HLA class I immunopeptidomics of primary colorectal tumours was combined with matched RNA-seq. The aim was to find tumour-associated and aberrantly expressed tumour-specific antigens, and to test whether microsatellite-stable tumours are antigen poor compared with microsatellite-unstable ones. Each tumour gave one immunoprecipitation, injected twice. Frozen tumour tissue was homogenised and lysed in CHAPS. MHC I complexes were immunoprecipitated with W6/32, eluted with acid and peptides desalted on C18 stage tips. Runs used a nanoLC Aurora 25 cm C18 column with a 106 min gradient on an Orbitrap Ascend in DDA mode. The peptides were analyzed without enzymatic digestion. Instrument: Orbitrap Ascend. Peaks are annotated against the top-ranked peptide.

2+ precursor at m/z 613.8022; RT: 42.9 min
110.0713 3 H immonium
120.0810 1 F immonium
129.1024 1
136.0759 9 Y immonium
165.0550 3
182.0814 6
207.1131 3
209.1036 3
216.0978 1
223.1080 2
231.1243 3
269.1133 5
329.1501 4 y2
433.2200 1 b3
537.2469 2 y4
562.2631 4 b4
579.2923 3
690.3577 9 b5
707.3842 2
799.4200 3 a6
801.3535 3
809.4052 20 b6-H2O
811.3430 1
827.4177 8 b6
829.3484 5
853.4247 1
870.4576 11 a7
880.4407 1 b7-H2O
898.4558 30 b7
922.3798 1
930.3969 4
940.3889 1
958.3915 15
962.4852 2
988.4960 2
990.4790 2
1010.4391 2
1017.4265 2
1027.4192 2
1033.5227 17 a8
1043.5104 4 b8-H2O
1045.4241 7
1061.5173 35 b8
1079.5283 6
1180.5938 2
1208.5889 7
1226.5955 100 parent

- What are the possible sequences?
  RFEEKHAYF
Posterior probability: 0.99
Other contenders: n/a

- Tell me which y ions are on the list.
  y2 and y4.

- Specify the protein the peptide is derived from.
  Crooked neck-like protein 1 (CRNKL1, Q9BZJ0), residues 384 to 392.

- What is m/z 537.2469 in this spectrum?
  The identity of the m/z 537.2469 peak is y4: the last 4 residues (HAYF), charge 1+.